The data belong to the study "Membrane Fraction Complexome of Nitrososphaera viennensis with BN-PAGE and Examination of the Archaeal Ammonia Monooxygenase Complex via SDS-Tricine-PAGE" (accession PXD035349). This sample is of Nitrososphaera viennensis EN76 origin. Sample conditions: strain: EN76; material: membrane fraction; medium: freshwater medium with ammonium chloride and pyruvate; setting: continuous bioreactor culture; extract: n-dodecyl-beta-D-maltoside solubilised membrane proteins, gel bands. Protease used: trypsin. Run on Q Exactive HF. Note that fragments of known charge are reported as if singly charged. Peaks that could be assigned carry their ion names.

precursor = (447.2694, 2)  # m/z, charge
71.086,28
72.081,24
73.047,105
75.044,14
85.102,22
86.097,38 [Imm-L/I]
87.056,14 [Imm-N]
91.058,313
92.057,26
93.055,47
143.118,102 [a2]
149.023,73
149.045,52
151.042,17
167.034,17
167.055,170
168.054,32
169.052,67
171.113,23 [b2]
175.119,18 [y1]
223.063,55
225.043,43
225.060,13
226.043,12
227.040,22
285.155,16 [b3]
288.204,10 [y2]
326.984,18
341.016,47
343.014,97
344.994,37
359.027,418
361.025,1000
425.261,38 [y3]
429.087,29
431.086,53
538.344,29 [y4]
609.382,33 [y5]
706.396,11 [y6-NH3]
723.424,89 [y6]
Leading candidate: GINALHIR - 90%
Modified residues: none
Elemental formula: C39H68N14O10
Theoretical neutral mass: 892.5243 Da
Precursor error: -0.0 ppm
Matched intensity: 13%
Bond coverage: 6 of 7
Source protein: Small ribosomal subunit protein uS11 (rps11p, A0A060HQE8)
Species: Nitrososphaera viennensis
Observed mass: 892.524 Da